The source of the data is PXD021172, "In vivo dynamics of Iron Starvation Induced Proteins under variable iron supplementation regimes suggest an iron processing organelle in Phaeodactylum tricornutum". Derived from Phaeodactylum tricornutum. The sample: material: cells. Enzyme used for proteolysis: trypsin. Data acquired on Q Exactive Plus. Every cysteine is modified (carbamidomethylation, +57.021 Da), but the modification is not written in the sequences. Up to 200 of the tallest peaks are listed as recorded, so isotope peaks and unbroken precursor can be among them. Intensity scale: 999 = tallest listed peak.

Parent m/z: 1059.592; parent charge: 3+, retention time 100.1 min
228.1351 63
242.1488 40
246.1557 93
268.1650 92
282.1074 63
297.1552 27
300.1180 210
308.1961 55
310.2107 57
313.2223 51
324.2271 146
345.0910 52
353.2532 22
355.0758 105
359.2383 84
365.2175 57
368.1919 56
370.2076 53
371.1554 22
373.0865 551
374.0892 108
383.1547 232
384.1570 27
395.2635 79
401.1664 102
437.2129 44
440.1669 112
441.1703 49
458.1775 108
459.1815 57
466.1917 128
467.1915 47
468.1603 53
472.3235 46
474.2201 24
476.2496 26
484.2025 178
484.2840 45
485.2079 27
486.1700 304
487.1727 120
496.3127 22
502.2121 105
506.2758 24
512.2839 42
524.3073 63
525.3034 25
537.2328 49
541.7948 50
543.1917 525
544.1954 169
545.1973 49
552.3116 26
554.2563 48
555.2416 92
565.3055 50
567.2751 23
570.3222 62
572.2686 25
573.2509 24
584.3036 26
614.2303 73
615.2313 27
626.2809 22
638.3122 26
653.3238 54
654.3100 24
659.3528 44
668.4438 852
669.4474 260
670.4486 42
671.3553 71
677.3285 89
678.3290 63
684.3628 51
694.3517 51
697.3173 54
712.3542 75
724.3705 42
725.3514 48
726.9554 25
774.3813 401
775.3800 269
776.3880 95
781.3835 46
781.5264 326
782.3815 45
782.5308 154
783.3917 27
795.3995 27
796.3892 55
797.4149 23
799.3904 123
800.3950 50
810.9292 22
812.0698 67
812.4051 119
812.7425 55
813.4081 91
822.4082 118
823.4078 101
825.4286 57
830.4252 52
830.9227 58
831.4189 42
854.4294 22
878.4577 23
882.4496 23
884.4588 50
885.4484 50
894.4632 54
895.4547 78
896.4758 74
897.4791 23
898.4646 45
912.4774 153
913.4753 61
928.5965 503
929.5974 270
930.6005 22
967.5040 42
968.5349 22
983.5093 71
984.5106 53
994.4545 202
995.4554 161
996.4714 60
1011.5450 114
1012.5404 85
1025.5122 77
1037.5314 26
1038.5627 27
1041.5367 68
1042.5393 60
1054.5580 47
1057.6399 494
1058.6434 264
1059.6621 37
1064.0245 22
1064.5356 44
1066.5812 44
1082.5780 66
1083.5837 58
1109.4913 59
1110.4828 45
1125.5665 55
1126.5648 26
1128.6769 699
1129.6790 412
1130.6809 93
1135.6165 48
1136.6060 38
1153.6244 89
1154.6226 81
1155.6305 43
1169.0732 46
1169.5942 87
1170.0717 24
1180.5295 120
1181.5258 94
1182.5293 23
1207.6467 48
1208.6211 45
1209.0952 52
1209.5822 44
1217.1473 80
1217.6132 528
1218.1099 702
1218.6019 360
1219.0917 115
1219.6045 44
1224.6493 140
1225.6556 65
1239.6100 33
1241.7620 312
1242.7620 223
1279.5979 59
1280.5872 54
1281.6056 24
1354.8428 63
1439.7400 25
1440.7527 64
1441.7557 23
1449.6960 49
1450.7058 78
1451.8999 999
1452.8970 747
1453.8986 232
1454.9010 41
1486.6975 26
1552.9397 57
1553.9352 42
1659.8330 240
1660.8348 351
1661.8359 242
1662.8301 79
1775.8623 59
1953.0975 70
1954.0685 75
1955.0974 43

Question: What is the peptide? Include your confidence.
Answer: VGAISAANDLVAAAPSDTTPILAEFLPVIIAR
Assignment confidence: firm
Could also be: -

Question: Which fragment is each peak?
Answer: 228.1351 is b3, 242.1488 is int. GAI, 246.1557 is y2, 282.1074 is int. PSD-H2O, 300.1180 is int. PSD, 310.2107 is int. LPV, 324.2271 is int. PIL, 359.2383 is y3, 371.1554 is int. APSD, 395.2635 is int. PILA, 401.1664 is int. PSDT, 472.3235 is y4, 502.2121 is int. PSDTT, 524.3073 is int. PILAE, 552.3116 is b7-H2O, 570.3222 is b7, 668.4438 is y6, 669.4474 is y6 iso1, 670.4486 is y6 iso2, 684.3628 is b8, 781.3835 is b9-H2O, 781.5264 is y7, 782.3815 is b9-H2O iso1, 782.5308 is y7 iso1, 783.3917 is b9-H2O iso2, 799.3904 is b9, 800.3950 is b9 iso1, 894.4632 is b10-H2O, 895.4547 is b10-NH3, 912.4774 is b10, 913.4753 is b10 iso1, 928.5965 is y8, 929.5974 is y8 iso1, 930.6005 is y8 iso2, 968.5349 is y18-NH3++, 1011.5450 is b11, 1012.5404 is b11 iso1, 1057.6399 is y9, 1058.6434 is y9 iso1, 1082.5780 is b12, 1083.5837 is b12 iso1, 1128.6769 is y10, 1129.6790 is y10 iso1, 1130.6809 is y10 iso2, 1135.6165 is b13-H2O, 1136.6060 is b13-NH3, 1153.6244 is b13, 1154.6226 is b13 iso1, 1155.6305 is b13 iso2, 1224.6493 is b14, 1225.6556 is b14 iso1, 1241.7620 is y11, 1242.7620 is y11 iso1, 1354.8428 is y12, 1451.8999 is y13, 1452.8970 is y13 iso1, 1453.8986 is y13 iso2, 1454.9010 is y13 iso3, 1552.9397 is y14, 1553.9352 is y14 iso1, 1953.0975 is y18